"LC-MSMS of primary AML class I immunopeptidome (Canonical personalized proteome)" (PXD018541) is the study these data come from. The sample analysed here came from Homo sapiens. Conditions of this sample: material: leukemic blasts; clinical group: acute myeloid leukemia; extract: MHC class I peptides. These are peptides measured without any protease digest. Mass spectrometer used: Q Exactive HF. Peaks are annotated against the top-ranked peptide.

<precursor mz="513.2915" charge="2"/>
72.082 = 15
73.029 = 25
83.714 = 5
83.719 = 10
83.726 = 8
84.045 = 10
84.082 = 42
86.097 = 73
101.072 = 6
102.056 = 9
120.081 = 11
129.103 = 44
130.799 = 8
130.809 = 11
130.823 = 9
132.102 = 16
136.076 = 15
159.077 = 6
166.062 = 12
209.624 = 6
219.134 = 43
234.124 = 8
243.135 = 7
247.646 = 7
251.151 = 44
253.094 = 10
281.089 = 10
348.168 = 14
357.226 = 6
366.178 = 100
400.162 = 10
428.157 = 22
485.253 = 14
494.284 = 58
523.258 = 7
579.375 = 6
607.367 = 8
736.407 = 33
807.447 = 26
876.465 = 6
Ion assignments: 132.102 is y1, 219.134 is y2, 357.226 is b3, 494.284 is b4, 247.646 is b4++, 607.367 is b5, 736.407 is b6, 807.447 is b7, 876.465 is b8-H2O, 579.375 is a5, 84.045 is immonium E-H2O, 86.097 is immonium L/I, 102.056 is immonium E
Proposed peptide: RSLHLEASL
Estimated confidence: very high
PTMs: none
Theoretical neutral mass: 1024.5665 Da
Mass error: +1.9 ppm
Backbone bonds with an ion: 6 of 8
From protein: Beta-arrestin-2 (ARRB2, P32121)
Neutral mass: 1024.568 Da
Order taken from the database: R1-L3